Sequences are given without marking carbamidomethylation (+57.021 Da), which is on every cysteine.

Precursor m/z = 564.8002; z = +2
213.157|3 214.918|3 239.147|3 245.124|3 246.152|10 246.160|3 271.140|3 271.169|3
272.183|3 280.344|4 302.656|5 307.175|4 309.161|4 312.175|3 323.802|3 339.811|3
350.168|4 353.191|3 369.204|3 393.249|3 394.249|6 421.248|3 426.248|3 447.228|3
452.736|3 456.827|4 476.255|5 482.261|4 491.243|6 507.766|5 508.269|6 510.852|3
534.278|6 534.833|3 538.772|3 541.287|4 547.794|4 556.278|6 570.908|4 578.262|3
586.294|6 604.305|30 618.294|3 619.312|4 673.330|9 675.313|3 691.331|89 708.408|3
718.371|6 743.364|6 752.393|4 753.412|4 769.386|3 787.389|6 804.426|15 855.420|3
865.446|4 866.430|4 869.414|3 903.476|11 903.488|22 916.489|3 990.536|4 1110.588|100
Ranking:
#1 QPVLSQTEAR	confident
Mods: none | Molecular formula: C47H81N15O17 | Calculated monoisotopic mass: 1127.5935 Da | From protein: Proteasome subunit beta type-4 (PSMB4, P28070) | Protein positions: 202-211 | Order not shown by the fragments: Q1-P2, T7-E8, A9-R10
What each peak is:
213.157|3(unknown) 214.918|3(unknown) 239.147|3(unknown) 245.124|3(unknown) 246.152|10(y2) 246.160|3(unknown) 271.140|3(unknown) 271.169|3(unknown)
272.183|3(unknown) 280.344|4(unknown) 302.656|5(y5(2+)) 307.175|4(b3-H2O) 309.161|4(unknown) 312.175|3(unknown) 323.802|3(unknown) 339.811|3(unknown)
350.168|4(unknown) 353.191|3(unknown) 369.204|3(unknown) 393.249|3(unknown) 394.249|6(unknown) 421.248|3(b4-NH3) 426.248|3(unknown) 447.228|3(unknown)
452.736|3(unknown) 456.827|4(unknown) 476.255|5(y4) 482.261|4(unknown) 491.243|6(unknown) 507.766|5(unknown) 508.269|6(b5-NH3) 510.852|3(unknown)
534.278|6(unknown) 534.833|3(unknown) 538.772|3(unknown) 541.287|4(unknown) 547.794|4(unknown) 556.278|6(unknown) 570.908|4(unknown) 578.262|3(unknown)
586.294|6(y5-H2O) 604.305|30(y5) 618.294|3(unknown) 619.312|4(unknown) 673.330|9(y6-H2O) 675.313|3(unknown) 691.331|89(y6) 708.408|3(unknown)
718.371|6(unknown) 743.364|6(unknown) 752.393|4(unknown) 753.412|4(unknown) 769.386|3(unknown) 787.389|6(y7-NH3) 804.426|15(y7) 855.420|3(unknown)
865.446|4(b8-H2O) 866.430|4(b8-NH3) 869.414|3(unknown) 903.476|11(unknown) 903.488|22(y8) 916.489|3(unknown) 990.536|4(unknown) 1110.588|100(unknown)

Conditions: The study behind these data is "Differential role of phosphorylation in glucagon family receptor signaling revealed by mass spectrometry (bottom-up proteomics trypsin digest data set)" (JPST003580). Sample source (organism): Homo sapiens. Protein cleavage by trypsin.